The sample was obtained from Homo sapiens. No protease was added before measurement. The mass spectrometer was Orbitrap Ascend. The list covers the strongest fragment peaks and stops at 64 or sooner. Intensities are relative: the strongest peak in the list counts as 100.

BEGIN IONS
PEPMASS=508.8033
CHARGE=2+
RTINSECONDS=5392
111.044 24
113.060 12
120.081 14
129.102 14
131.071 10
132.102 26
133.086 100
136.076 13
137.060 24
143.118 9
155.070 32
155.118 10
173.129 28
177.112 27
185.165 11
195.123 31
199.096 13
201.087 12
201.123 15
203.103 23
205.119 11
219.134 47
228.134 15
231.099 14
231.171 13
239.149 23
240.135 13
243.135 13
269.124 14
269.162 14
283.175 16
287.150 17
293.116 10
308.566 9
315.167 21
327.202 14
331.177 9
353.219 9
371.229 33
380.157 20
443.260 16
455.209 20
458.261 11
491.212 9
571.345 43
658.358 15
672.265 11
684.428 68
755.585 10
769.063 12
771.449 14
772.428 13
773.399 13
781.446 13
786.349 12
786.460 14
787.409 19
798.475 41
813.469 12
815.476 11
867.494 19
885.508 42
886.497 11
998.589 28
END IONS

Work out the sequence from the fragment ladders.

The precursor sits at m/z 508.8033 with charge 2+, so the neutral mass is 1015.592 Da.

b ladder, starting at 1.007 for a proton, read from the N-terminus:
b? 371.229: +370.222 = a stretch that the mass alone does not identify
b? 458.261: +87.032 = S
b? 571.345: +113.084 = L/I
b? 684.428: +113.083 = L/I
b? 798.475: +114.047 = N
b? 885.508: +87.033 = S
From the last b ion to the whole peptide (MH+ - H2O): 113.08 = L/I

Together the steps give [370.222]SLLNSL, with each open stretch written as its mass. Any L could be I.

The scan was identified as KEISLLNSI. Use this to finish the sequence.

370.222 = KEI (calculated 370.222)
The whole peptide comes to 1015.591 Da, against 1015.592 measured.

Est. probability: 0.99
Peak labels: 132.102 (y1); 219.134 (y2); 371.229 (b3); 458.261 (b4); 571.345 (b5); 684.428 (b6); 798.475 (b7); 885.508 (b8); 443.260 (b8(2+)); 201.123 (y2-H2O); 315.167 (y3-H2O); 240.135 (b2-H2O); 353.219 (b3-H2O); 781.446 (b7-NH3); 867.494 (b8-H2O)